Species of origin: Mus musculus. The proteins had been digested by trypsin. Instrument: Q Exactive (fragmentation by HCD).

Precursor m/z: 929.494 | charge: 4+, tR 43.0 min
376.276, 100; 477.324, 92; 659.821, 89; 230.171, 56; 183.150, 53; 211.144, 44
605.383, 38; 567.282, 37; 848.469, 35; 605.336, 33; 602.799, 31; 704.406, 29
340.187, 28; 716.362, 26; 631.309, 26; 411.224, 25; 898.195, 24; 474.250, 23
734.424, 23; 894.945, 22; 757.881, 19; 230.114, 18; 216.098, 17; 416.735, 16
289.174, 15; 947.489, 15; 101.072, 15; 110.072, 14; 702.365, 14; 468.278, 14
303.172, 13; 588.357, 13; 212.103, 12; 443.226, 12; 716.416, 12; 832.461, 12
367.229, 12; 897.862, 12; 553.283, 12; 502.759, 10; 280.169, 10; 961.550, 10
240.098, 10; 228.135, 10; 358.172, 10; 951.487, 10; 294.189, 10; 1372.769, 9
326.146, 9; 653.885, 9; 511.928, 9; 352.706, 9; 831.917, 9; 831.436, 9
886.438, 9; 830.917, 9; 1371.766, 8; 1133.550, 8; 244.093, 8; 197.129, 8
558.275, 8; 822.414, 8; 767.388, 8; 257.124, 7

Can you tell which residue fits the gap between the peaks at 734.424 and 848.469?
The gap is 114.045, which matches asparagine (N), residue mass 114.043.

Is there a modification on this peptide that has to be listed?
Yes; a TMT 6/10/11-plex tag on the N-terminus and a TMT 6/10/11-plex tag on K31.

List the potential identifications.
(tmt)-HTHVQDGEAGGITQQIGATNVPLEAINEQTK(tmt)
Confidence: firm, 99%

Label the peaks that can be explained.
imm(Q) = 101.072 | imm(H) = 110.072 | internal PL-CO = 183.150 | internal VP = 197.129 | internal PL = 211.144 | internal TQ-H2O = 212.103 | internal TN = 216.098 | internal VQ = 228.135 | internal TQ = 230.114 | whole tag = 230.171 | internal QD = 244.093 | internal QQ = 257.124 | y3-H2O++ = 294.189 | b3++ = 303.172 | internal PLE = 340.187 | b4++ = 352.706 | internal TQQ = 358.172 | b1 = 367.229 | y1 = 376.276 | internal PLEA = 411.224 | b5++ = 416.735 | b2 = 468.278 | b6++ = 474.250 | y2 = 477.324 | b7++ = 502.759 | b8-H2O++ = 558.275 | b8++ = 567.282 | y3-NH3 = 588.357 | b9++ = 602.799 | b3 = 605.336 | y3 = 605.383 | b10++ = 631.309 | b11++ = 659.821 | b4 = 704.406 | b12++ = 716.362 | y4-H2O = 716.416 | y4 = 734.424 | b13-H2O++ = 757.881 | b14++ = 830.917 | y5-NH3 = 831.436 | b5 = 832.461 | y5 = 848.469 | b15-NH3++ = 886.438 | b15++ = 894.945 | b6 = 947.489 | b16++ = 951.487 | y6 = 961.550 | b8 = 1133.550 | y10 = 1371.766 | y10 isotope = 1372.769

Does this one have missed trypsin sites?
No site was missed.

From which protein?
Eukaryotic translation initiation factor 5B (Eif5b, Q05D44), residues 649 to 679.

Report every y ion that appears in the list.
y1, y2, y3, y4, y5, y6 and y10.

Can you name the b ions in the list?
b1, b2, b3, b4, b5, b6, b7, b8, b9, b10, b11, b12, b14, b15 and b16.